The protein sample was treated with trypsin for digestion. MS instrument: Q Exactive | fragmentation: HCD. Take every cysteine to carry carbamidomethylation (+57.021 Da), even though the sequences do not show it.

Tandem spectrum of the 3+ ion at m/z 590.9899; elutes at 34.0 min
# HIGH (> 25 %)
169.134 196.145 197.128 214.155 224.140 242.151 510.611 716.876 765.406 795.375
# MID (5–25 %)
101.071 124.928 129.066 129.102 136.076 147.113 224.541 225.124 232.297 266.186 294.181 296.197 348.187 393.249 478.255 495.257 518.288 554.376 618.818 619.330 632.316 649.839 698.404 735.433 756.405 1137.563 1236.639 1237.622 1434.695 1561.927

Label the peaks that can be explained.
147.11 is y1 +K | 348.19 is y3 +NS | 495.26 is y4 +F | 632.32 is y5 +H | 795.38 is y6 +Y | 1137.56 is y9 +TLQ | 1236.64 is y10 +V | 618.82 is y10++ | 716.88 is y12++ +PV | 478.26 is y12+++ | 765.41 is y13++ +P | 242.15 is b2 +QL | 735.43 is b7 | 129.10 is y1-H2O | 756.41 is y13-H2O++ | 224.14 is b2-H2O | 225.12 is b2-NH3 | 518.29 is b5-NH3 | 101.07 is a1 | 214.16 is a2 | 169.13 is int PV-CO | 197.13 is int PV | 294.18 is int PPV | 296.20 is int PVV | 393.25 is int PPVV | 136.08 is Y immonium

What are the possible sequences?
QLPPVVTLQYHFNSK - high